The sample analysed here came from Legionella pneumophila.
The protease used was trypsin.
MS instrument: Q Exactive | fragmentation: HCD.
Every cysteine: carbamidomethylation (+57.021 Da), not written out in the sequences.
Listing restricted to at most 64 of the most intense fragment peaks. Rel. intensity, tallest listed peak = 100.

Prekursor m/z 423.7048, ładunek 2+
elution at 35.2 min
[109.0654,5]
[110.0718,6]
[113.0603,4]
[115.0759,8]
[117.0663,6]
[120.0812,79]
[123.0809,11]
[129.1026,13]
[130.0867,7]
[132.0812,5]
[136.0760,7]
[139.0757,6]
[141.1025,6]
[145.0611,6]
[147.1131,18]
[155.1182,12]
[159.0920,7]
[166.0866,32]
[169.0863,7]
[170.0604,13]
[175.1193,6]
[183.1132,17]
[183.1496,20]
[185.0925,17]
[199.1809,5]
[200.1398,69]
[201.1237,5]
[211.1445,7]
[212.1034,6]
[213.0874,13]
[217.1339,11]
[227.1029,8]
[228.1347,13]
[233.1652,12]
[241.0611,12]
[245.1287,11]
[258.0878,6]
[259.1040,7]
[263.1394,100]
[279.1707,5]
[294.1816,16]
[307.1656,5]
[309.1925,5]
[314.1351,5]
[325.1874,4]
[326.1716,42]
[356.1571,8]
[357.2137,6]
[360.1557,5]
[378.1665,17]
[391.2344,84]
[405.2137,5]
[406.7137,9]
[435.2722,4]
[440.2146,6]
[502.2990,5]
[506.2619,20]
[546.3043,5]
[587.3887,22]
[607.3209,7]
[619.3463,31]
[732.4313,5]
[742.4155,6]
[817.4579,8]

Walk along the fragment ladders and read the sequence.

Precursor record: m/z 423.7048 | charge 2+ | neutral mass 845.395 Da.

Stepping through the y ions from the C-terminus, beginning from water plus a proton (19.018):
y1 166.0866: +147.0688 = F
y2 263.1394: +97.0528 = P
y3 378.1665: +115.0271 = D
Last y -> MH+ (whole peptide): 468.24 = a gap (residues unknown)

The b-ion series, read from the N-terminus, with a start of 1.007 (one proton):
b2 145.0611: +144.0538 = possibly G + S
b3 259.1040: +114.0429 = N
b4 356.1571: +97.0531 = P

The complement of y 378.1665 lies 113.09 from b 356.1571: L/I

These singly charged ions give only part of the sequence: [144.0538 Da]NPLDPF. Each L may be isoleucine.

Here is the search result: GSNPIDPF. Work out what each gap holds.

GS accounts for the 144.0538 gap (calc. 144.053).
The peptide's calculated mass is 845.392 Da.

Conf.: confident, 99%
Fragment matches: 263.1394 y2 | 120.0812 imm(F) | 326.1716 PID internal | 166.0866 y1 | 378.1665 y3 | 245.1287 y2-H2O | 356.1571 b4 | 259.1040 b3 | 145.0611 b2 | 117.0663 a2 | 440.2146 NPID internal | 360.1557 y3-H2O | 325.1874 NPI internal